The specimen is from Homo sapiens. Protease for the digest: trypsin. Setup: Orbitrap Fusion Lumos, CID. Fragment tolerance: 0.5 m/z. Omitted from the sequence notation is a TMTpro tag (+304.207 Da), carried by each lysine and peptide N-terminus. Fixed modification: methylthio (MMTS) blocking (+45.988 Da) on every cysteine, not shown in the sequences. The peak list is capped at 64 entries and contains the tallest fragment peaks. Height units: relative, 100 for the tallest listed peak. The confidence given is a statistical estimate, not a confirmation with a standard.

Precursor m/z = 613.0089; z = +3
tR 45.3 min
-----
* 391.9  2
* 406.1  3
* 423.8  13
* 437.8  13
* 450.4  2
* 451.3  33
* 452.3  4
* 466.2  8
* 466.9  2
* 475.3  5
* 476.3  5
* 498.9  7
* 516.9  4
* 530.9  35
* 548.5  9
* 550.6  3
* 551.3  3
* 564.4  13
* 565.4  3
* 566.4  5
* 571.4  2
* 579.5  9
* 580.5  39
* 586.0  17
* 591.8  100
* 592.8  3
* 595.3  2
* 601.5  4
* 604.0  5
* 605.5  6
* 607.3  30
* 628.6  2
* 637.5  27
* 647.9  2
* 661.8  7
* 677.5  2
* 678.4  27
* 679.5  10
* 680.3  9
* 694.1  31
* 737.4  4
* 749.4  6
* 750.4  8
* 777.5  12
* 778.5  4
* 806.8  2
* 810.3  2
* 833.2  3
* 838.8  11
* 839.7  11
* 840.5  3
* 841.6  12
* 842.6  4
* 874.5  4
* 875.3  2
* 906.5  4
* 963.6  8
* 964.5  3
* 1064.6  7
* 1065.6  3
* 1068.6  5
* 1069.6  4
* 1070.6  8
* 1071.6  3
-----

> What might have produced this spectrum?
VM(ox)EGHGEVNIK
Certainty: near certain, 99%

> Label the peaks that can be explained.
437.8 → b(5)(2+)
451.3 → y(1)
452.3 → y(1)+i
466.2 → b(6)(2+)
530.9 → b(7)(2+)
551.3 → b(2)
564.4 → y(2)
565.4 → y(2)+i
579.5 → y(8)(2+)
580.5 → b(8)(2+)
607.3 → p-18(3+)
637.5 → b(9)(2+)
678.4 → y(3)
679.5 → y(3)+i
694.1 → b(10)(2+)
737.4 → b(4)
777.5 → y(4)
778.5 → y(4)+i
874.5 → b(5)
875.3 → b(5)+i
906.5 → y(5)
963.6 → y(6)
964.5 → y(6)+i

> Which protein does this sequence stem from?
ALK tyrosine kinase receptor (ALK, Q9UM73), residues 972 to 982.